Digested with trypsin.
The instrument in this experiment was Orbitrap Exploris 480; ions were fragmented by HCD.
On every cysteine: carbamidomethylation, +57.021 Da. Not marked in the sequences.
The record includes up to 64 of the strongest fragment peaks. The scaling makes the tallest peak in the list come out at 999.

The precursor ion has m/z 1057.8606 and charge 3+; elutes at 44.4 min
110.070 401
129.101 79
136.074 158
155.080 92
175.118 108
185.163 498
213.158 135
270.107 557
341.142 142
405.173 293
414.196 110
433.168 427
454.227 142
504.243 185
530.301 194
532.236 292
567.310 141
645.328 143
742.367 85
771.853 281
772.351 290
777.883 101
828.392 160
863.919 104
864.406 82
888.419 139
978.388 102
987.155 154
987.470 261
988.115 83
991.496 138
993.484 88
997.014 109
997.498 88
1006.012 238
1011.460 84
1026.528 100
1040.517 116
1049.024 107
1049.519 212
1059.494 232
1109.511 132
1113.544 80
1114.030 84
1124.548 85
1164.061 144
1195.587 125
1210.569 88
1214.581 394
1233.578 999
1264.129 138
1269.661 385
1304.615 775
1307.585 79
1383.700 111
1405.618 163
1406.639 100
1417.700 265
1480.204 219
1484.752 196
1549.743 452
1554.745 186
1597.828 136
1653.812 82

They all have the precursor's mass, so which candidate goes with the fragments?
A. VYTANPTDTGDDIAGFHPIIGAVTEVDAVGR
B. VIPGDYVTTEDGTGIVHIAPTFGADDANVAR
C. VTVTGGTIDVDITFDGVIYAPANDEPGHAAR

(B)
How many b and y ions does each candidate match? 3 for A, 18 for B and 1 for C.

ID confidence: 99%
Ions assigned: 110.070: Imm-H, 136.074: Imm-Y, 155.080: internal PG, 175.118: y1, 185.163: a2, 213.158: b2, 270.107: internal PGD, 433.168: internal PGDY, 530.301: y5, 532.236: internal PGDYV, 645.328: b6, 777.883: y15^2+, 888.419: y9, 991.496: y20^2+, 1040.517: y21-17^2+, 1049.024: y21^2+, 1049.519: y21^2+ isotope, 1113.544: y22^2+, 1164.061: y23^2+, 1214.581: y24^2+, 1233.578: y12, 1264.129: b25^2+, 1304.615: y13, 1405.618: b14, 1417.700: y14, 1480.204: y29^2+, 1554.745: y15, 1653.812: y16